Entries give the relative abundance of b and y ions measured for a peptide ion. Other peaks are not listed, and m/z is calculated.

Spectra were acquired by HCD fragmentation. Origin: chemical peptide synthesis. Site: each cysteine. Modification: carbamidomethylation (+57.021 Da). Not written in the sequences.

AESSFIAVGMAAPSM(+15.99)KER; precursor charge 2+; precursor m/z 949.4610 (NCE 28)
175.12 4 y1
522.22 16 b5
632.31 6 y12 2+
635.30 14 b6
688.85 4 y13 2+
706.34 22 b7
763.38 39 y6
805.41 12 b8
834.41 29 y7
849.42 5 y16 2+
862.43 5 b9
905.45 34 y8
1036.49 18 y9
1064.51 5 b11
1093.51 100 y10
1192.58 34 y11
1263.62 37 y12
1376.70 6 y13

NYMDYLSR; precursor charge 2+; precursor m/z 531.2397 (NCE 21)
175.12 2 y1
262.15 7 y2
278.11 41 b2
375.24 7 y3
392.69 2 y6 2+
409.15 12 b3
474.22 12 y7 2+
524.18 3 b4
538.30 10 y4
653.33 40 y5
687.24 1 b5
784.37 100 y6
800.33 1 b6
947.43 3 y7

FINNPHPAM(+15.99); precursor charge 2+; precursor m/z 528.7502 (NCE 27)
166.05 6 y1
237.09 2 y2
261.16 22 b2
334.14 21 y3
375.20 7 b3
398.67 1 y7 2+
455.22 3 y8 2+
471.20 9 y4
489.25 4 b4
568.25 35 y5
682.30 10 y6
723.36 4 b6
796.34 100 y7
891.45 3 b8
909.42 8 y8

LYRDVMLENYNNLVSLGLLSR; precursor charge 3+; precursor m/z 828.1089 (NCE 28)
175.12 5 y1
217.13 2 b3 2+
262.15 9 y2
375.24 10 y3
433.26 2 b3
488.32 7 y4
510.76 2 b8 2+
545.34 47 y5
548.28 3 b4
567.78 5 b9 2+
647.35 9 b5
649.32 8 b10 2+
658.42 19 y6
706.34 7 b11 2+
745.46 100 y7
763.36 20 b12 2+
778.39 20 b6
796.43 2 y14 2+
819.90 24 b13 2+
844.53 85 y8
891.48 21 b7
957.61 19 y9
1020.52 22 b8
1071.65 14 y10
1134.56 20 b9
1185.69 14 y11
1297.62 8 b10
1348.76 2 y12
1411.67 5 b11
1462.80 1 y13
1525.71 4 b12
1638.79 2 b13

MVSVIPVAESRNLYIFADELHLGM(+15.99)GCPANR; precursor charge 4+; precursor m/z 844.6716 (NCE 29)
175.12 5 y1
231.12 31 b2
318.15 15 b3
417.22 16 b4
457.25 10 y4
530.30 7 b5
564.76 11 y10 2+
617.28 2 y5
621.30 5 y11 2+
674.30 5 y6
685.82 5 y12 2+
778.85 2 y14 2+
817.39 5 y21 3+
821.34 2 y7
852.39 7 y15 2+
878.36 23 y8
884.09 3 y23 3+
908.93 3 y16 2+
917.11 2 y24 3+
920.47 2 b25 3+
949.46 100 y25 3+
987.16 21 y26 3+
990.46 2 y17 2+
991.44 13 y9
1013.53 3 b10
1020.18 5 y27 3+
1049.19 56 y28 3+
1082.21 5 y29 3+
1128.50 8 y10
1423.69 5 y25 2+

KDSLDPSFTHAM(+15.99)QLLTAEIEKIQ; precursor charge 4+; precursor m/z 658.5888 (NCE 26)
147.08 42 y1
244.13 3 b2
260.16 13 y2
315.69 27 y5 2+
372.18 4 b7 2+
388.26 20 y3
415.73 10 y7 2+
466.26 10 y8 2+
492.23 11 b13 3+
517.30 75 y4
529.92 21 b14 3+
559.27 26 b5
567.62 5 b15 3+
601.30 50 b16 3+
624.98 3 b17 3+
630.38 68 y5
673.81 16 b12 2+
737.84 100 b13 2+
759.42 47 y6
794.38 89 b14 2+
829.09 23 b22 3+
830.46 25 y7
850.92 77 b15 2+
901.44 37 b16 2+
931.51 34 y8
936.96 32 b17 2+
1001.48 41 b18 2+
1122.55 8 b20 2+

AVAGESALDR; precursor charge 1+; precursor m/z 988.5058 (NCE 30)
175.12 100 y1
242.15 4 b3
290.15 4 y2
299.17 3 b4
403.23 4 y3
474.27 7 y4
515.25 6 b6
561.30 37 y5
586.28 8 b7
699.37 7 b8
747.36 4 y7
814.39 4 b9
818.40 4 y8

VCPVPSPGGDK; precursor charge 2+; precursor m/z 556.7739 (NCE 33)
260.11 36 b2
319.16 2 y3
329.16 7 y7 2+
357.16 9 b3
427.22 2 y9 2+
456.23 2 b4
473.24 41 y5
507.24 6 y10 2+
560.27 5 y6
657.32 100 y7
756.39 6 y8
853.44 68 y9

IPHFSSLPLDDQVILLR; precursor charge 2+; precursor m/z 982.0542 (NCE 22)
175.12 15 y1
211.14 24 b2
288.20 24 y2
348.20 31 b3
401.29 15 y3
495.27 19 b4
514.37 12 y4
582.30 8 b5
613.44 7 y5
669.34 22 b6
734.92 8 y13 2+
741.50 8 y6
782.42 29 b7
808.46 12 y14 2+
856.53 17 y7
876.99 20 y15 2+
879.47 19 b8
925.51 2 y16 2+
971.55 100 y8
992.56 7 b9
1084.64 66 y9
1181.69 20 y10
1294.77 25 y11
1381.80 12 y12
1449.74 5 b13
1468.84 22 y13
1562.82 7 b14
1675.91 5 b15

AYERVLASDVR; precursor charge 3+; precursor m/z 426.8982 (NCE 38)
175.12 19 y1
235.11 3 b2
260.63 1 b4 2+
274.19 100 y2
389.21 3 y3
458.27 2 y8 2+
476.25 7 y4
520.25 14 b4
522.79 7 y9 2+
547.28 12 y5
604.33 4 y10 2+
619.32 5 b5
660.37 5 y6
732.40 2 b6
759.44 3 y7

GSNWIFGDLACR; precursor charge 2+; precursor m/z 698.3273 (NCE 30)
175.12 3 y1
259.10 9 b3
335.15 3 y2
406.19 4 y3
445.18 14 b4
519.27 16 y4
558.27 4 b5
634.30 4 y5
691.32 33 y6
838.39 100 y7
951.47 41 y8
1137.55 8 y9

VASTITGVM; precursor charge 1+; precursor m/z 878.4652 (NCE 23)
258.14 6 b3
359.19 6 b4
407.20 15 y4
472.28 43 b5
520.28 8 y5
573.32 20 b6
630.35 38 b7
708.36 8 y7
729.41 100 b8

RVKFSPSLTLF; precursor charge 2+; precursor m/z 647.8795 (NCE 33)
166.09 79 y1
279.17 76 y2
401.73 31 b7 2+
458.27 62 b8 2+
508.80 100 b9 2+
565.34 93 b10 2+
618.37 81 b5
715.42 14 b6
802.46 24 b7
915.54 75 b8
1016.59 57 b9